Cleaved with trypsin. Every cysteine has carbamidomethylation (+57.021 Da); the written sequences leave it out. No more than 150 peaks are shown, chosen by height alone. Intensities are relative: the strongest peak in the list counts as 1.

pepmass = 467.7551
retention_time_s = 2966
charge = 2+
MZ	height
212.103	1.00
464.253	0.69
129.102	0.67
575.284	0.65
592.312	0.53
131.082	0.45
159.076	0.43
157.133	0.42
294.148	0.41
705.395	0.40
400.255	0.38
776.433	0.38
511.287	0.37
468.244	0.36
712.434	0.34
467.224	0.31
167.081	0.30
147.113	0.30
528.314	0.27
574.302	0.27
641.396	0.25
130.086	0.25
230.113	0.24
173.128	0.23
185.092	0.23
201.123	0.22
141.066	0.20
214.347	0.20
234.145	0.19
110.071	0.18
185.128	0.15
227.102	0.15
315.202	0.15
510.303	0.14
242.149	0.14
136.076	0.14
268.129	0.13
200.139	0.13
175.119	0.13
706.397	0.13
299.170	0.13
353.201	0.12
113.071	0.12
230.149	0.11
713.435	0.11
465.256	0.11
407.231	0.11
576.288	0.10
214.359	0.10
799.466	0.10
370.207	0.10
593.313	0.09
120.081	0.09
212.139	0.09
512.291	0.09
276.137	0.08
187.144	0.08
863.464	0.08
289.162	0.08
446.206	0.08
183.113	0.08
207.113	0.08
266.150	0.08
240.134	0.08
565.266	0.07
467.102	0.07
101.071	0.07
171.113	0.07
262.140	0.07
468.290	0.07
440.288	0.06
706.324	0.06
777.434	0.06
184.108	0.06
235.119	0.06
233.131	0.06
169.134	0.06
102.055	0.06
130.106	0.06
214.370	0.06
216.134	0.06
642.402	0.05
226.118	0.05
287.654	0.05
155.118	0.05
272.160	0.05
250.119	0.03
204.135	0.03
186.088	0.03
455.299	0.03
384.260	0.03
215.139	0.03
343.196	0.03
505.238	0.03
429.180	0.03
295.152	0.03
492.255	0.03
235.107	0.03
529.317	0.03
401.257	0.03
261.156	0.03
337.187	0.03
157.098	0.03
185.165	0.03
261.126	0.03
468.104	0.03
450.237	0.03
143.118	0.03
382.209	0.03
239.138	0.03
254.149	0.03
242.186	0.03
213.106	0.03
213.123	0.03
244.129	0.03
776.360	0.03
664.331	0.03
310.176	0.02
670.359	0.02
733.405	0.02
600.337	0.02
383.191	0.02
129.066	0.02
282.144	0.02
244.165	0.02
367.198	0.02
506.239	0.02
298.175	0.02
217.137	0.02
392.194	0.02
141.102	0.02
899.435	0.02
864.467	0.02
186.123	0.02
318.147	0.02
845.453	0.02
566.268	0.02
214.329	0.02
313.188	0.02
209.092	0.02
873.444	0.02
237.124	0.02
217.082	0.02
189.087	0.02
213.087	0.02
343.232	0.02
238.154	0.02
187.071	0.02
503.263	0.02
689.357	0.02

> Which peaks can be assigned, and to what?
101.071 (Q immonium), 129.102 (y1-18), 130.086 (y1-17), 130.106 (y1-18 isotope), 131.082 (a2), 141.066 (b2-18), 143.118 (int GI-28), 147.113 (y1), 157.133 (int AI-28), 159.076 (b2), 171.113 (int GI), 185.128 (int AI), 186.088 (int QG), 212.103 (b3-18), 213.106 (b3-18 isotope), 230.113 (b3), 230.149 (y2-64), 233.131 (int IM[Oxidation]-28), 242.149 (int IQ), 254.149 (int SAI-18), 261.126 (int IM[Oxidation]), 272.160 (int SAI), 276.137 (y2-18), 294.148 (y2), 295.152 (y2 isotope), 299.170 (int IQG), 313.188 (int AIQ), 315.202 (a4), 318.147 (int GIM[Oxidation]), 343.196 (b4), 343.232 (y3-64), 353.201 (y6^2), 370.207 (int AIQG), 400.255 (y4-64), 401.257 (y4-64 isotope), 407.231 (y3), 446.206 (int QGIM[Oxidation]), 464.253 (y4), 465.256 (y4 isotope), 528.314 (y5-64), 529.317 (y5-64 isotope), 575.284 (y5-17), 576.288 (y5-17 isotope), 592.312 (y5), 593.313 (y5 isotope), 641.396 (y6-64), 642.402 (y6-64 isotope), 705.395 (y6), 706.397 (y6 isotope), 712.434 (y7-64), 713.435 (y7-64 isotope), 776.433 (y7), 777.434 (y7 isotope), 799.466 (y8-64), 845.453 (y8-18), 863.464 (y8), 864.467 (y8 isotope)

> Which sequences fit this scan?
ASAIQGIM[Oxidation]K - firm

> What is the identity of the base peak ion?
That's b3-18 at m/z 212.103, in other words the first 3 residues (ASA), charge 1+ after loss of water.

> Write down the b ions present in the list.
b2, b3 and b4.

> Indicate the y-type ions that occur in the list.
y1, y2, y3, y4, y5, y6, y7 and y8.

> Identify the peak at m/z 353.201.
What appears at m/z 353.201 is y6^2, namely the last 6 residues (IQGIMK), charge 2+.